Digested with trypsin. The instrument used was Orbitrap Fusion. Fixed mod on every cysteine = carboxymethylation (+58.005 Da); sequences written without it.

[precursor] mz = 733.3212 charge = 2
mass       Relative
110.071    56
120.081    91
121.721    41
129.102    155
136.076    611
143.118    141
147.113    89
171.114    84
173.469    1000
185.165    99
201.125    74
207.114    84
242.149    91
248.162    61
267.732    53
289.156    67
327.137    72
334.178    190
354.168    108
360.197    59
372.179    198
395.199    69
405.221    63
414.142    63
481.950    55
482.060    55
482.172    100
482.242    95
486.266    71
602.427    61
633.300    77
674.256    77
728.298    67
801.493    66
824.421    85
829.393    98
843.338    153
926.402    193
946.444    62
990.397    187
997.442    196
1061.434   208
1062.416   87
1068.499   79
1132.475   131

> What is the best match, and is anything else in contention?
GLYAAFDCTATM(+15.99)K, 0.99

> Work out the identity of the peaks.
120.081 imm. F | 129.102 y1-H2O | 136.076 imm. Y | 143.118 a2 | 147.113 y1 | 171.114 b2 | 334.178 b3 | 395.199 y3 | 405.221 b4 | 728.298 y6 | 843.338 y7 | 926.402 y8-CH4SO | 990.397 y8 | 997.442 y9-CH4SO | 1061.434 y9 | 1132.475 y10

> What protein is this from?
Pyruvate carboxylase, mitochondrial (PC, P11498), residues 843 to 855.

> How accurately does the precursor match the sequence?
By calculation the m/z is 733.3205, which means an error of +0.9 ppm.

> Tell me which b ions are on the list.
b2, b3 and b4.